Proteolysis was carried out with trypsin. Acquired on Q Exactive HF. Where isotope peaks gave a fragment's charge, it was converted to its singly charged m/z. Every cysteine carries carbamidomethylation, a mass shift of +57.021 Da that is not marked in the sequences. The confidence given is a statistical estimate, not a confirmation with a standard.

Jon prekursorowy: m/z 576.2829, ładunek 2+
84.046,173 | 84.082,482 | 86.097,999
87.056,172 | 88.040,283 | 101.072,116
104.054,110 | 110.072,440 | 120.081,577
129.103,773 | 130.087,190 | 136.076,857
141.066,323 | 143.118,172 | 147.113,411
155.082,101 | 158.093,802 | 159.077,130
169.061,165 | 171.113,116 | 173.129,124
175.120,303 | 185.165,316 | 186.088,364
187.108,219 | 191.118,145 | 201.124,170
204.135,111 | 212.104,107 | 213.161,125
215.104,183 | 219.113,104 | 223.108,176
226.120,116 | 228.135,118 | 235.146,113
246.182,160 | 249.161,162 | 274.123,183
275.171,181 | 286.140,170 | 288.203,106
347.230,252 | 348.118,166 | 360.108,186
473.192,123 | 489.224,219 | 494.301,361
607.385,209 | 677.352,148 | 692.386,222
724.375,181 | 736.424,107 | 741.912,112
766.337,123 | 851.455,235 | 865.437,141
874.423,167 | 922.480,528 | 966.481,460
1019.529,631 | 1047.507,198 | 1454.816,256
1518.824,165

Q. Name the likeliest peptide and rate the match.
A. NADDEIFTVK, 0.99

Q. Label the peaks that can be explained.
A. 147.113 y1, 246.182 y2, 347.230 y3, 494.301 y4, 607.385 y5, 736.424 y6, 851.455 y7, 966.481 y8, 186.088 b2, 129.103 y1-18, 130.087 y1-17, 169.061 b2-17, 87.056 a1, 158.093 a2, 360.108 internal DDE, 473.192 internal DDEI, 84.046 immonium E-18, 84.082 immonium K-17, 86.097 immonium L/I, 88.040 immonium D, 120.081 immonium F

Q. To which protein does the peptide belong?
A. Nucleoporin POM152 (SMACR_03501, A0A8S8ZKJ1), residues 259 to 268.

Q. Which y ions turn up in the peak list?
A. y1, y2, y3, y4, y5, y6, y7 and y8.

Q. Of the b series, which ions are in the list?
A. b2.